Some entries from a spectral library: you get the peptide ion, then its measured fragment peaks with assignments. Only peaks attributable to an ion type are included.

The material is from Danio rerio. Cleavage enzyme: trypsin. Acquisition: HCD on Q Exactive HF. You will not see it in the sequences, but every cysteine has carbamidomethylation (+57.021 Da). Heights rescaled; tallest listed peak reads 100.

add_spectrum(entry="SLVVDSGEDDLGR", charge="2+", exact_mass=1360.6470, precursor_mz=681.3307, Mz=np.array([173.129,175.119,201.124,300.191,314.172,345.227,658.348,848.378,963.410,1062.476,1161.532]), ab=np.array([86,38,100,30,12,15,20,47,71,77,18]), annotation=["a2+","y1+","b2+","b3+","internal-VVD","y3+","b7+","y8+","y9+","y10+","y11+"])
Assignment confidence: 99%

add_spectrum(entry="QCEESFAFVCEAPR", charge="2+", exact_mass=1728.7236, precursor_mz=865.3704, Mz=np.array([120.082,259.091,272.071,272.171,289.095,343.211,401.115,472.252,530.153,632.286,731.355,856.355,878.412,949.467,1096.517,1183.558,1312.617,1441.651]), ab=np.array([38,14,37,25,16,19,28,21,18,63,54,85,70,100,40,60,35,35]), annotation=["Imm-F","internal-EE","b2-NH3+","y2+","b2+","y3+","b3-NH3+","y4+","b4-NH3+","y5+","y6+","precursor-H2O++","y7+","y8+","y9+","y10+","y11+","y12+"])
Assignment confidence: 99%

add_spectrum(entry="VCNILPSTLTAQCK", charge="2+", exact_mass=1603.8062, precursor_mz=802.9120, Mz=np.array([129.103,133.044,200.141,228.135,232.112,260.107,275.082,307.144,341.218,374.150,388.166,417.196,418.175,435.204,459.239,487.234,500.275,501.249,506.238,572.323,583.294,600.324,607.285,720.379,821.408,908.442,987.496,988.479,1005.506,1118.590,1231.680,1345.713]), ab=np.array([3,2,4,4,3,22,8,3,3,27,13,2,2,5,13,22,2,9,7,3,3,5,8,3,3,3,4,3,100,31,6,9]), annotation=["y1-H2O+","Imm-C(cam)","internal-NI-CO","internal-NI","a2+","b2+","internal-CN","y2+","internal-NIL","b3+","internal-CNI","y3-H2O+","y3-NH3+","y3+","a4+","b4+","internal-PSTLT","internal-CNIL","y4+","a5+","b5-NH3+","b5+","y5+","y6+","y7+","y8+","y9-H2O+","y9-NH3+","y9+","y10+","y11+","y12+"])
Assignment confidence: 99%

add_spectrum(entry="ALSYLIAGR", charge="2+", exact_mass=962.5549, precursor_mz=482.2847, Mz=np.array([136.076,157.134,175.120,185.130,232.141,272.160,303.179,364.188,416.265,529.347,692.406,779.442]), ab=np.array([48,100,45,38,19,10,12,9,27,33,27,74]), annotation=["Imm-Y","a2+","y1+","b2+","y2+","b3+","y3+","internal-LSY","y4+","y5+","y6+","y7+"])
Assignment confidence: 99%